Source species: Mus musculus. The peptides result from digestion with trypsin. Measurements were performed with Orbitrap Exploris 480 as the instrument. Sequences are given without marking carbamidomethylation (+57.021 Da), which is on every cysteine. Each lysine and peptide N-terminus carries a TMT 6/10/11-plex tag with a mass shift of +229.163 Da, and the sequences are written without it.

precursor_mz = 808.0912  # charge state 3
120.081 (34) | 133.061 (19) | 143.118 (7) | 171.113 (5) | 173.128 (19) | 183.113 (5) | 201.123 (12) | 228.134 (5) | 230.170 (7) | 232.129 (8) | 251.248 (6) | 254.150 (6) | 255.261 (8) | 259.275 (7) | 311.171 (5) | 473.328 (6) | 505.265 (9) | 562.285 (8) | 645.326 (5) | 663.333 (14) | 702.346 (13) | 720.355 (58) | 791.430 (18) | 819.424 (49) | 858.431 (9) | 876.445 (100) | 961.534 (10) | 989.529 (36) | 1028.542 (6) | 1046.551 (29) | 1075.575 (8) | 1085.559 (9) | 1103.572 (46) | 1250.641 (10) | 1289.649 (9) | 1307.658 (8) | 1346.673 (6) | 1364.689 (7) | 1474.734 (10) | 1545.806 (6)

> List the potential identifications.
GSMGTGVGLGGFGGAGVGGITAVTVN - 99%

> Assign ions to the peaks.
  876.445 b8
  720.355 b6
  819.424 b7
  1103.572 b11
  989.529 b9
  120.081 immonium F
  1046.551 b10
  133.061 y1
  173.128 VT-CO internal
  791.430 a7
  663.333 b5
  702.346 b6-H2O
  201.123 VT internal
  1250.641 b12
  1474.734 b16-H2O
  961.534 a9
  1289.649 b13-H2O
  858.431 b8-H2O
  505.265 b3
  1085.559 b11-H2O
  1307.658 b13
  562.285 b4
  1075.575 a11
  232.129 y2
  1364.689 b14
  143.118 GL-CO internal
  230.170 cleaved tag
  1346.673 b14-H2O
  1028.542 b10-H2O
  645.326 b5-H2O
  228.134 GLG internal
  171.113 GL internal
  183.113 VT-H2O internal

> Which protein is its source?
Keratin, type II cytoskeletal 8 (Krt8, P11679), residues 50 to 75.

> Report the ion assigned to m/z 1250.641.
m/z 1250.641 is b12: the first 12 residues (GSMGTGVGLGGF), charge 1+.

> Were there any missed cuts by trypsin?
Missed cleavages: none.